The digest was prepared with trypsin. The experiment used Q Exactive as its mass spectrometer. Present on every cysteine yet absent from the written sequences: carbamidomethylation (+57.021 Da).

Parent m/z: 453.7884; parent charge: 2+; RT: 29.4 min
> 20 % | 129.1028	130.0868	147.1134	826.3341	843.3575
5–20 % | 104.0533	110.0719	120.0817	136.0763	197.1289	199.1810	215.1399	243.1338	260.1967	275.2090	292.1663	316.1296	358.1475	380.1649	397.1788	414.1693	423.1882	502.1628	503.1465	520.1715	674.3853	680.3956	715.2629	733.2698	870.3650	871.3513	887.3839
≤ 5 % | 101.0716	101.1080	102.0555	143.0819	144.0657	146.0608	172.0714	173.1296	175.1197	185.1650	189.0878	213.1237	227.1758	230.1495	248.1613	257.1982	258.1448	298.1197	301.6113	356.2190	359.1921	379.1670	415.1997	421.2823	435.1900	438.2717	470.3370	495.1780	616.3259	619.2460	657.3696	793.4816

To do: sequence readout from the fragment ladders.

In neutral form, the 2+ precursor at m/z 453.7884 has a mass of 905.562 Da.

y ions: C-terminus first, starting mass water plus a proton (19.018):
y1 147.1134: +128.0956 = K
y2 275.2090: +128.0956 = K
y3 438.2717: +163.0627 = Y
y5 680.3956: +242.1239 = perhaps E + L/I, or K + N (order unknown)
y6 793.4816: +113.0860 = L/I
Whole peptide (MH+) minus the last y ion: 113.09 = L/I

b ladder as read from the N-terminus, with a proton (1.007) as the base:
b2 227.1758: +226.1685 = a mass that would fit L/I + L/I
b3 356.2190: +129.0432 = E

Given the precursor mass, the b ion at 356.2190 and the y ion at 438.2717 break bonds that are 113.09 apart: L/I

We match the spectrum to IIELYKK, calculated mass 905.559 Da. Telling L from I takes more than these masses.

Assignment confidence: confident
Marked peaks: immonium K = 101.1080, immonium E = 102.0555, y1-H2O = 129.1028, y1-NH3 = 130.0868, immonium Y = 136.0763, y1 = 147.1134, a2 = 199.1810, b2 = 227.1758, y2-H2O = 257.1982, y2 = 275.2090, b3 = 356.2190, y3 = 438.2717, y5 = 680.3956, y6 = 793.4816